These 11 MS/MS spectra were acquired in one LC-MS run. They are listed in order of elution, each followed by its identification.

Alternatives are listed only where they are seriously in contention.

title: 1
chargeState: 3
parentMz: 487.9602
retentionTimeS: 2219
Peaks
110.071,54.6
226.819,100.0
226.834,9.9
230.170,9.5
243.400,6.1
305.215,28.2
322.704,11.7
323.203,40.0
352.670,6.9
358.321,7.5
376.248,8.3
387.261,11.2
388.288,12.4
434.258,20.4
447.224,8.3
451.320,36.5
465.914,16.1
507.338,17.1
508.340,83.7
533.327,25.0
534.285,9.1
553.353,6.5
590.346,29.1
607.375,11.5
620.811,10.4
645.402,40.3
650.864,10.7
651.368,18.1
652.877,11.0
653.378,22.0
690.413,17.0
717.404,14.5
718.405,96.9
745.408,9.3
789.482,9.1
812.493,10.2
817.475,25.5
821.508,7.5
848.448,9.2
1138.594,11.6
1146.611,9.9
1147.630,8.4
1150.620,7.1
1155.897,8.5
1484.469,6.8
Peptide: (tmtpro)-EVGQVHGK(tmtpro) (near certain, 99%)
Ion assignments: {"451.320": "y1", "508.340": "y2", "645.402": "y3", "323.203": "y3^2", "434.258": "b1", "533.327": "b2", "590.346": "b3", "718.405": "b4", "817.475": "b5", "690.413": "a4", "789.482": "a5", "110.071": "imm. H", "305.215": "tag ion"}

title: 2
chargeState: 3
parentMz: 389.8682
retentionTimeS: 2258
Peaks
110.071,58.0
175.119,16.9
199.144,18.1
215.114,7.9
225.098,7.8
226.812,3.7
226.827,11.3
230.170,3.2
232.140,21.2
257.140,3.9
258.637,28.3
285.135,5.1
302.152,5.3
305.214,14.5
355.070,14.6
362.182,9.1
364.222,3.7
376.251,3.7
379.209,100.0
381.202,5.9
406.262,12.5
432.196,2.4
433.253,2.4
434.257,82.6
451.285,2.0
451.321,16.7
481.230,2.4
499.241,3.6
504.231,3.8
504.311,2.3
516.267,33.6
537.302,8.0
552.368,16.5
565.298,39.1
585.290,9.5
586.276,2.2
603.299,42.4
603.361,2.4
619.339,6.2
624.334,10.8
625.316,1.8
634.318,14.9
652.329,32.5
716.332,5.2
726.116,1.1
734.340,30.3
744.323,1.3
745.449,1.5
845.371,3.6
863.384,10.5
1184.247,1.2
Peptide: (tmtpro)-EMSHFGR (near certain, 99%)
Ion assignments: {"175.119": "y1", "232.140": "y2", "379.209": "y3", "516.267": "y4", "258.637": "y4^2", "603.299": "y5", "302.152": "y5^2", "734.340": "y6", "434.257": "b1", "565.298": "b2", "652.329": "b3", "215.114": "y2-NH3", "362.182": "y3-NH3", "499.241": "y4-NH3", "585.290": "y5-H2O", "586.276": "y5-NH3", "716.332": "y6-H2O", "634.318": "b3-H2O", "406.262": "a1", "537.302": "a2", "624.334": "a3", "225.098": "internal-SH", "257.140": "internal-HF-CO", "285.135": "internal-HF", "110.071": "imm. H", "305.214": "tag ion"}

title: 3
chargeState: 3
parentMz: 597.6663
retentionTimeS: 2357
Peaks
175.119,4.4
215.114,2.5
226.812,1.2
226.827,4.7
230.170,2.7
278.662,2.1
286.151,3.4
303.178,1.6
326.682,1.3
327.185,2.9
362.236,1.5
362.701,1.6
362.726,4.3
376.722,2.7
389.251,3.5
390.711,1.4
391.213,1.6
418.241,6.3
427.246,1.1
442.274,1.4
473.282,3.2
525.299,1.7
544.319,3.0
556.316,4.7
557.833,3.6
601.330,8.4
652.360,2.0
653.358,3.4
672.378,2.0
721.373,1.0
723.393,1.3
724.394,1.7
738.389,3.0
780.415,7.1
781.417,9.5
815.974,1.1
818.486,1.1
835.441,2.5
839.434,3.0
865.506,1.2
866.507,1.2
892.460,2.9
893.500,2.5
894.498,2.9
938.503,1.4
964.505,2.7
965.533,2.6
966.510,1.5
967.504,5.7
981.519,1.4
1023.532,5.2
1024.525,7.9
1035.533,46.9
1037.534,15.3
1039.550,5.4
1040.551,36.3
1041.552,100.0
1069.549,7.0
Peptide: (tmtpro)-HGGPVTVTHPDITR (very likely, 90%)
Ion assignments: {"175.119": "y1", "389.251": "y3", "601.330": "y5", "738.389": "y6", "839.434": "y7", "938.503": "y8", "1039.550": "y9", "442.274": "b1", "556.316": "b3", "278.662": "b3^2", "327.185": "b4^2", "376.722": "b5^2", "427.246": "b6^2", "418.241": "b6-H2O^2"}

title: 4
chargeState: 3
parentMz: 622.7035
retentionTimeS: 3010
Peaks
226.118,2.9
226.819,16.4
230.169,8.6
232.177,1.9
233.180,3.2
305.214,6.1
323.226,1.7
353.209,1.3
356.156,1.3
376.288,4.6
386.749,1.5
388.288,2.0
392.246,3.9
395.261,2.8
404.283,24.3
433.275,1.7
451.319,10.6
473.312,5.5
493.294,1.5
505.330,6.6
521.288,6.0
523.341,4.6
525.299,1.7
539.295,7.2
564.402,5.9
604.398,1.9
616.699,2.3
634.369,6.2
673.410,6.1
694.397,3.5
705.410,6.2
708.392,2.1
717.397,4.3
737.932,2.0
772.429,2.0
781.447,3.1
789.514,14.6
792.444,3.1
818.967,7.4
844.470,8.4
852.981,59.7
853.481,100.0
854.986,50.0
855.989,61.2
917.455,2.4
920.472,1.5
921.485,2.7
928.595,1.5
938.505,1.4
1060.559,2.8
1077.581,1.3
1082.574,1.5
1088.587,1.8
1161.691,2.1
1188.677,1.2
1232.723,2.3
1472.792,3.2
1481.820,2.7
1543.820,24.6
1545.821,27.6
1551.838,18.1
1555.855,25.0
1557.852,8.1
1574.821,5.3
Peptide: (tmtpro)-SELASERPQIK(tmtpro) (near certain, 99%)
Ion assignments: {"451.319": "y1", "564.402": "y2", "789.514": "y4", "395.261": "y4^2", "473.312": "y5^2", "1161.691": "y7", "1232.723": "y8", "673.410": "y9^2", "737.932": "y10^2", "392.246": "b1", "521.288": "b2", "634.369": "b3", "705.410": "b4", "792.444": "b5", "921.485": "b6", "1077.581": "b7", "539.295": "b7^2", "708.392": "b10^2", "386.749": "y4-NH3^2", "928.595": "y5-NH3", "1060.559": "b7-NH3", "493.294": "a2", "616.699": "parent-H2O^3", "305.214": "tag ion"}

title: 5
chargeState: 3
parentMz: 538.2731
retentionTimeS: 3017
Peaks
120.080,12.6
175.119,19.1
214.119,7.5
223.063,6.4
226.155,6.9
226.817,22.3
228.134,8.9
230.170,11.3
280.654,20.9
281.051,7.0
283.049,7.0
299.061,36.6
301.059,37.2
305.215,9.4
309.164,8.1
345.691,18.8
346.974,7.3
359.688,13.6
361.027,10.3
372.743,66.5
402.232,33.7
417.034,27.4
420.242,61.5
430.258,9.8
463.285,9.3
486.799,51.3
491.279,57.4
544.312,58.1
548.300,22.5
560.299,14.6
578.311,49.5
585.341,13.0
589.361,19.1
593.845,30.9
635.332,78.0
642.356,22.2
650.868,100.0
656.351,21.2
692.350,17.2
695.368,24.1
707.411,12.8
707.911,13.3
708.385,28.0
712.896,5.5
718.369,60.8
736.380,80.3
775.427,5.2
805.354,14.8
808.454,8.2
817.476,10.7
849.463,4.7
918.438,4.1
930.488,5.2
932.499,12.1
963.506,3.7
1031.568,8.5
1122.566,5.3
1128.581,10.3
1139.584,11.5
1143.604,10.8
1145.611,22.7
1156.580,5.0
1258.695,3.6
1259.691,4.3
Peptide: (tmtpro)-DGAFLYQDSHR (very likely, 85%)
Ion assignments: {"175.119": "y1", "805.354": "y6", "918.438": "y7", "420.242": "b1", "548.300": "b3", "695.368": "b4", "808.454": "b5", "120.080": "imm. F", "305.215": "tag ion"}
Another precursor seems to contribute: (tmtpro)-DASGTINVDIDHK(tmtpro)R [z=4] - b2 491.279, b3 578.311, b4 635.332, b5 736.380, b6 849.463, b7 963.506

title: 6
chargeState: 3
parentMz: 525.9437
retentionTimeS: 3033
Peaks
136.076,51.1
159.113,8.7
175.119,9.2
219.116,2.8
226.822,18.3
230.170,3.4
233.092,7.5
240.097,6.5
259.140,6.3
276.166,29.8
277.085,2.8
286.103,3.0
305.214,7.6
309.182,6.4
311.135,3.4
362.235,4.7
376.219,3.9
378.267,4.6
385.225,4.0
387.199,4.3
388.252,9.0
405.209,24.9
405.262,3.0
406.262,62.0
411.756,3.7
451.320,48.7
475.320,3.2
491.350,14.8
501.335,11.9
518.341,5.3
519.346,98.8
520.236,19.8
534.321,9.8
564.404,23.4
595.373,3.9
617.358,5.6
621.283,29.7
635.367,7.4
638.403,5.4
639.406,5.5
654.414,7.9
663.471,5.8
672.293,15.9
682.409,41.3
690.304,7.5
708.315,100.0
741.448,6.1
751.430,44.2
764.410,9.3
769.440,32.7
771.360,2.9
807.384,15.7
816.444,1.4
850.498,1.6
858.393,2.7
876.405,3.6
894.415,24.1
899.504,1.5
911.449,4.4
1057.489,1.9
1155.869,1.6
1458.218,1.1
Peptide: (tmtpro)-TIYSVSTDETR (near certain, 99%)
Ion assignments: {"175.119": "y1", "276.166": "y2", "405.209": "y3", "520.236": "y4", "621.283": "y5", "708.315": "y6", "807.384": "y7", "894.415": "y8", "1057.489": "y9", "406.262": "b1", "519.346": "b2", "682.409": "b3", "769.440": "b4", "259.140": "y2-NH3", "387.199": "y3-H2O", "690.304": "y6-H2O", "876.405": "y8-H2O", "501.335": "b2-H2O", "751.430": "b4-H2O", "850.498": "b5-H2O", "378.267": "a1", "491.350": "a2", "654.414": "a3", "741.448": "a4", "136.076": "imm. Y", "305.214": "tag ion"}
Another precursor seems to contribute: (tmtpro)-TQTEM(ox)VLK(tmtpro) [z=3] - y1 451.320, b2 534.321, y2 564.404, b3 635.367, y3 663.471, b4 764.410, b5 911.449

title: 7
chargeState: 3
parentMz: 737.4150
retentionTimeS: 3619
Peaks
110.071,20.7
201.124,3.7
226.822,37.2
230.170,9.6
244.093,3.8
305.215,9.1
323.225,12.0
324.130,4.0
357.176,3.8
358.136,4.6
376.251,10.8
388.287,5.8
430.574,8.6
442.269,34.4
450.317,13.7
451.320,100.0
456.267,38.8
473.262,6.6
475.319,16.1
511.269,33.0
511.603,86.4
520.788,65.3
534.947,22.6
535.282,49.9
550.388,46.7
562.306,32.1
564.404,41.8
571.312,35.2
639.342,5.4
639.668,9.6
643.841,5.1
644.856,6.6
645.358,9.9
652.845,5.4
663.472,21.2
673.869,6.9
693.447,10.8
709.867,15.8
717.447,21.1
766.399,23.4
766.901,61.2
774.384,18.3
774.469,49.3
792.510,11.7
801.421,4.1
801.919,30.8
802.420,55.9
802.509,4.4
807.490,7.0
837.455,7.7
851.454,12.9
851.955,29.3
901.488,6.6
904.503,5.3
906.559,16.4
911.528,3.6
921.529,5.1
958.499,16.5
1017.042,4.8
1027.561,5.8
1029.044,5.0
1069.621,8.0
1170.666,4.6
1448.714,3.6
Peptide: (tmtpro)-AVIEGHETYNEIVK(tmtpro) (near certain, 99%)
Ion assignments: {"451.320": "y1", "550.388": "y2", "663.472": "y3", "792.510": "y4", "906.559": "y5", "1069.621": "y6", "1170.666": "y7", "376.251": "b1", "475.319": "b2", "717.447": "b4", "774.469": "b5", "911.528": "b6", "456.267": "b6^2", "520.788": "b7^2", "571.312": "b8^2", "652.845": "b9^2", "709.867": "b10^2", "774.384": "b11^2", "562.306": "b8-H2O^2", "643.841": "b9-H2O^2", "244.093": "internal-NE", "324.130": "internal-EGH", "357.176": "internal-NEI", "110.071": "imm. H", "305.215": "tag ion"}

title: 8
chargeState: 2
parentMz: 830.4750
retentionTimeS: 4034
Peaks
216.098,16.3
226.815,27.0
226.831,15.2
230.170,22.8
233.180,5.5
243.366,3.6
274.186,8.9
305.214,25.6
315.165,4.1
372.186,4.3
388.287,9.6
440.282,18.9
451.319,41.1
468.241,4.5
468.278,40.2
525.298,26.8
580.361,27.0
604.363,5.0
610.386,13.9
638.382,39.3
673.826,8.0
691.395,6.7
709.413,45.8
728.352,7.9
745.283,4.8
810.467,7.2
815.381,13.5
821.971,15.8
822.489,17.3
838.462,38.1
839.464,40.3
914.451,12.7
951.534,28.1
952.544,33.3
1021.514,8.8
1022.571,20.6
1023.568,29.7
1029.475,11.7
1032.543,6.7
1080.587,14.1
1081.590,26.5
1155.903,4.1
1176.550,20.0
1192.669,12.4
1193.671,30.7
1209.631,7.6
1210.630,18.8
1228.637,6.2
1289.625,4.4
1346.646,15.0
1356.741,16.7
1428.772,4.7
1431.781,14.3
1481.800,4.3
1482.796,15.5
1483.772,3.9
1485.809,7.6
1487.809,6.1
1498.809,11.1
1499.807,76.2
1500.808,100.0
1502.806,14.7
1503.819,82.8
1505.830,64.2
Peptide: (tmtpro)-YGIAEIEEK(tmtpro) (near certain, 99%)
Ion assignments: {"451.319": "y1", "580.361": "y2", "822.489": "y4", "1022.571": "y6", "1192.669": "y8", "468.278": "b1", "525.298": "b2", "638.382": "b3", "709.413": "b4", "838.462": "b5", "1080.587": "b7", "1209.631": "b8", "691.395": "y3-H2O", "440.282": "a1", "610.386": "a3", "810.467": "a5", "305.214": "tag ion", "839.464": "b5 M+1"}

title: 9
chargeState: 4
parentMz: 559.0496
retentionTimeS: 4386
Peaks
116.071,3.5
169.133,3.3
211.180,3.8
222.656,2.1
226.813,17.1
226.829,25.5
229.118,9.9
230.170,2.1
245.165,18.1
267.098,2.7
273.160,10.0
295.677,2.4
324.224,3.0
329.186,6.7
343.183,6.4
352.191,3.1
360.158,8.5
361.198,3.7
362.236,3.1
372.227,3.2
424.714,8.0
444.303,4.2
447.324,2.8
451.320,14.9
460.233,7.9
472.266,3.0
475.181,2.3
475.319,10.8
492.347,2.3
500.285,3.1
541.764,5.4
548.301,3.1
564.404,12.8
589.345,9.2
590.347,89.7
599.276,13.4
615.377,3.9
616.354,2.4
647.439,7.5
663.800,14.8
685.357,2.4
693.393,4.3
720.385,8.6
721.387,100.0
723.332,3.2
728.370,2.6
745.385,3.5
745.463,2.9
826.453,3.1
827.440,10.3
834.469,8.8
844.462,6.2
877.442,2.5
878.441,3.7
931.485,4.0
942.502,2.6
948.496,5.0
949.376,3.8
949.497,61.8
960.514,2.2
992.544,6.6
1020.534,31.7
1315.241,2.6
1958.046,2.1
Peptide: (tmtpro)-QDHYAYDEFPVLK(tmtpro) (very likely, 90%)
Ion assignments: {"451.320": "y1", "564.404": "y2", "548.301": "b2", "685.357": "b3", "343.183": "b3^2", "424.714": "b4^2", "460.233": "b5^2", "541.764": "b6^2", "599.276": "b7^2", "663.800": "b8^2"}

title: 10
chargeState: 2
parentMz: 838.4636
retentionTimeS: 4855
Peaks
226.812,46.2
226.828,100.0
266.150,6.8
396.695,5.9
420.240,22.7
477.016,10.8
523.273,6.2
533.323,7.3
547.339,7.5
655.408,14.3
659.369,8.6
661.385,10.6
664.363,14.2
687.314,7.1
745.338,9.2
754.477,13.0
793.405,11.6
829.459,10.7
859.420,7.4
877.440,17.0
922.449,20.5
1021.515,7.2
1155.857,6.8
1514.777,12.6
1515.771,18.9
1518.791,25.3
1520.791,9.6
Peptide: (tmtpro)-DIMEEVGFK(tmtpro) (near certain, 99%)
Ion assignments: {"655.408": "y3", "754.477": "y4", "420.240": "b1", "533.323": "b2", "664.363": "b3", "793.405": "b4", "922.449": "b5", "1021.515": "b6", "829.459": "parent-H2O^2"}

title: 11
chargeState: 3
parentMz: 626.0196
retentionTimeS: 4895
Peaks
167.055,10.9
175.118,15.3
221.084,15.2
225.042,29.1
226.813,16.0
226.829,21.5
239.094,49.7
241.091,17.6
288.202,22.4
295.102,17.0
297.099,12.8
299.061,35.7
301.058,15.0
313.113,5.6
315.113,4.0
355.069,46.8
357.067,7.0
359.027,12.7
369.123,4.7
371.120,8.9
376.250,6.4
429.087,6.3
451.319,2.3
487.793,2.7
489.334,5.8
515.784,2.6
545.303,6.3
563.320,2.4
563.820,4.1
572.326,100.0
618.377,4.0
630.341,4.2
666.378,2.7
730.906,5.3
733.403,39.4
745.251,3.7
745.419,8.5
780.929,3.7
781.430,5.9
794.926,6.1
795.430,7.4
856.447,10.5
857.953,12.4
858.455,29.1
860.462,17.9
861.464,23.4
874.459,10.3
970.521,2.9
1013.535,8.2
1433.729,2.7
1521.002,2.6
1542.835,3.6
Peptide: (tmtpro)-ALEDIRESIQELR (near certain, 99%)
Ion assignments: {"175.118": "y1", "288.202": "y2", "545.303": "y4", "745.419": "y6", "874.459": "y7", "515.784": "y8^2", "572.326": "y9^2", "376.250": "b1", "489.334": "b2", "618.377": "b3", "733.403": "b4", "666.378": "b9^2", "794.926": "b11^2", "856.447": "y7-H2O", "1013.535": "y8-NH3", "563.320": "y9-H2O^2", "795.430": "b11^2 M+1"}

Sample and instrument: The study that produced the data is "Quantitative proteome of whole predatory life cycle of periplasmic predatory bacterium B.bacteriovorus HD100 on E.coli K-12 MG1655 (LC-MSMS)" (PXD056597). The sample originates from Bdellovibrio bacteriovorus HD100. Sample conditions: strain: HD100 and K-12 MG1655; material: cell pellet; genotype: wild type; medium: Ca/HEPES buffer. Digested with trypsin. Spectra were acquired on Orbitrap Fusion Lumos.